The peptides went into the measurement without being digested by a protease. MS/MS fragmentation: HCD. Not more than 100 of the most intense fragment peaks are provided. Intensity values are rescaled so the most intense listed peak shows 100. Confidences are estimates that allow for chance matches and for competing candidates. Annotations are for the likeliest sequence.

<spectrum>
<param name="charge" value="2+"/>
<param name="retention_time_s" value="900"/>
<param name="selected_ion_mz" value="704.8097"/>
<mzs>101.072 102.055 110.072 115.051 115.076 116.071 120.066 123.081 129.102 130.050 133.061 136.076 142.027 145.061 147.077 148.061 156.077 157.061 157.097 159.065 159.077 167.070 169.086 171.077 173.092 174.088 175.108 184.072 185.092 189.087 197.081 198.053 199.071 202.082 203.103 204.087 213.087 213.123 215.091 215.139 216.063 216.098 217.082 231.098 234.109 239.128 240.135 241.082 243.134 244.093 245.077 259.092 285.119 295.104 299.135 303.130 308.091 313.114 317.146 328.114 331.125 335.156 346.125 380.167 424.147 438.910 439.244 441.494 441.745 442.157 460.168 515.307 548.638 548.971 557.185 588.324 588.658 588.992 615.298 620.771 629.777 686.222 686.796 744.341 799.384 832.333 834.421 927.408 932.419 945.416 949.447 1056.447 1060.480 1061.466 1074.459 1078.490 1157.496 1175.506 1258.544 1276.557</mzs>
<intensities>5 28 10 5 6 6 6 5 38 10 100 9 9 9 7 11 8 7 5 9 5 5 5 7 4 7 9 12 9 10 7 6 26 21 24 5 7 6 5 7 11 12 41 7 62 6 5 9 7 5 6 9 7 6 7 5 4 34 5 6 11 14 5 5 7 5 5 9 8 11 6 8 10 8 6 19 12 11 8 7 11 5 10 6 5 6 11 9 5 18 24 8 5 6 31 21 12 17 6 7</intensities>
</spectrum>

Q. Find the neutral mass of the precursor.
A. Result 1407.605 Da; calc: (m/z − 1.00728) × 2.

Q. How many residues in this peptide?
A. The peptide is 13 residues long.

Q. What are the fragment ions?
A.
133.061  y1
234.109  y2
217.082  y2-NH3
313.114  b4-H2O
1074.459  b10
102.055  imm(E)
949.447  y8
203.103  internal TT
202.082  b3
1078.490  y9
945.416  b9
1175.506  b11
335.156  y3
184.072  b3-H2O
216.098  y2-H2O
1157.496  b11-H2O
331.125  b4
442.157  b5-H2O
834.421  y7
629.777  b12-H2O++
259.092  internal EE
145.061  internal GS
927.408  b9-H2O
241.082  internal EE-H2O
175.108  internal TT-CO
185.092  internal TT-H2O
1056.447  b10-H2O
213.087  internal ET-H2O
1276.557  b12
243.134  internal LE
174.088  a3
215.139  internal LE-CO
231.098  internal ET
1258.544  b12-H2O
328.114  internal SEE-H2O
832.333  b8
557.185  b6-H2O
245.077  internal ED
460.168  b5
1061.466  y9-NH3
1060.480  y9-H2O
317.146  y3-H2O
686.222  b7-H2O
932.419  y8-NH3
303.130  a4
115.051  b2
346.125  internal SEE

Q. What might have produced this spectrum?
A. GGSEEDEKLETTN
Probability correct: 0.99
Other possibilities: none found

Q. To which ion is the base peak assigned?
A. What appears at m/z 133.061 is y1, namely the last residue (N), charge 1+.

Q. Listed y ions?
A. y1, y2, y3, y7, y8 and y9.